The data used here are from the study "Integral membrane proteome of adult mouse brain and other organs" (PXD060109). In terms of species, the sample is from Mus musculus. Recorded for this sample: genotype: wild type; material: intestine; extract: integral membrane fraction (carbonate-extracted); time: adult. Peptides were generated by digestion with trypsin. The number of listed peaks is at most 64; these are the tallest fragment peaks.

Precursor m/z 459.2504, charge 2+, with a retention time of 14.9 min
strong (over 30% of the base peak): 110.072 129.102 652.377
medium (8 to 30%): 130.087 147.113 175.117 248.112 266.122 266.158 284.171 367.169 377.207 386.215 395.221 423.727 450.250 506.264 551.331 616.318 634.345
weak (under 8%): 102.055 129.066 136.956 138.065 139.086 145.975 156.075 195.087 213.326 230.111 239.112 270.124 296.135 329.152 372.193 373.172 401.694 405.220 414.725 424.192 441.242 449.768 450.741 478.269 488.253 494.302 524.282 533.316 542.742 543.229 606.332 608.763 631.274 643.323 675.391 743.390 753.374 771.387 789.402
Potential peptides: {"AGHTGPLHK": "secure"}
Mods: none; Molecular formula: C40H64N14O11; Monoisotopic mass: 916.4879 Da; Intensity explained: 72%; Protein's organism: Mus musculus; Measured neutral mass: 916.486 Da; Cleavage: one end was not made by the enzyme
Peak labels:
- 110.072: Imm-H
- 129.066: b_2
- 129.102: y_1-H2O
- 130.087: y_1-NH3
- 147.113: y_1
- 195.087: internal GH
- 239.112: internal HT
- 248.112: b_3-H2O
- 266.122: b_3
- 266.158: y_2-H2O
- 284.171: y_2
- 296.135: internal GHT
- 367.169: b_4
- 386.215: y_7-H2O²⁺
- 395.221: y_7²⁺
- 414.725: y_8-H2O²⁺
- 423.727: y_8²⁺
- 424.192: b_5
- 450.250: parent-H2O²⁺
- 450.741: parent-NH3²⁺
- 494.302: y_4
- 551.331: y_5
- 616.318: b_7-H2O
- 652.377: y_6
- 743.390: a_8
- 753.374: b_8-H2O
- 771.387: b_8